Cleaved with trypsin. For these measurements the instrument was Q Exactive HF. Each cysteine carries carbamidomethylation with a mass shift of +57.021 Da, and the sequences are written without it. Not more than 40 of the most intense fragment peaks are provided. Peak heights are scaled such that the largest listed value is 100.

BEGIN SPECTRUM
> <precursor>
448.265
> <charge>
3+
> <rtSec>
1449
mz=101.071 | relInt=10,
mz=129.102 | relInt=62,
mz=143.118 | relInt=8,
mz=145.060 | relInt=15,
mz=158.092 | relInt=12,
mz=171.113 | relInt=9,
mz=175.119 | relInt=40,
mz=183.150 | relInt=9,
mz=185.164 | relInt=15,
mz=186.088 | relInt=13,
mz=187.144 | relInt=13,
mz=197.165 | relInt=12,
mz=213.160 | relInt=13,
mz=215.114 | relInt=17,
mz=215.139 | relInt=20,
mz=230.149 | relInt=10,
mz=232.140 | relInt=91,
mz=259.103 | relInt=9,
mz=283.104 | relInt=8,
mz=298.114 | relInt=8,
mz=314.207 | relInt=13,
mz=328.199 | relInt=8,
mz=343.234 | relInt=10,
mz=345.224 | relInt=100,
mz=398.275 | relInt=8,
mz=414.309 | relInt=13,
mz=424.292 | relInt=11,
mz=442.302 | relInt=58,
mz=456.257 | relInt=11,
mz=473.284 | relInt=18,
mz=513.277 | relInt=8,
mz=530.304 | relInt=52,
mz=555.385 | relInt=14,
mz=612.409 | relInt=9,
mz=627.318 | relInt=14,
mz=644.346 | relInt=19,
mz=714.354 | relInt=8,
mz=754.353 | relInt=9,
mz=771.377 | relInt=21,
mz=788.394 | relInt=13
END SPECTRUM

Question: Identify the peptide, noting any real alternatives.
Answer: KTLVLGSNGQLGR (confidence 99%)

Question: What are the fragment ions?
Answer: y3 345.224 | y2 232.140 | b4 442.302 | y5 530.304 | y1 175.119 | y8-NH3 771.377 | int(TL) 215.139 | y6 644.346 | y4 473.284 | y2-NH3 215.114 | int(GS) 145.060 | int(LV-CO) 185.164 | y6-NH3 627.318 | b5 555.385 | y8 788.394 | int(TL-CO) 187.144 | int(LV) 213.160 | a4 414.309 | int(GQ) 186.088 | int(TLV) 314.207 | y1-NH3 158.092 | y4-NH3 456.257 | b4-H2O 424.292 | b3 343.234 | immonium Q 101.071 | b2 230.149 | b6 612.409 | int(LG) 171.113 | int(GSN) 259.103 | y7-NH3 714.354 | int(LG-CO) 143.118 | y3-NH3 328.199 | y5-NH3 513.277

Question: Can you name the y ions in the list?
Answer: y1, y2, y3, y4, y5, y6 and y8.

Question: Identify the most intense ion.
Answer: At m/z 345.224 the ion is y3, which denotes the last 3 residues (LGR), charge 1+.

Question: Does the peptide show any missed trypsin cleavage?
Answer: 1 altogether: after K1.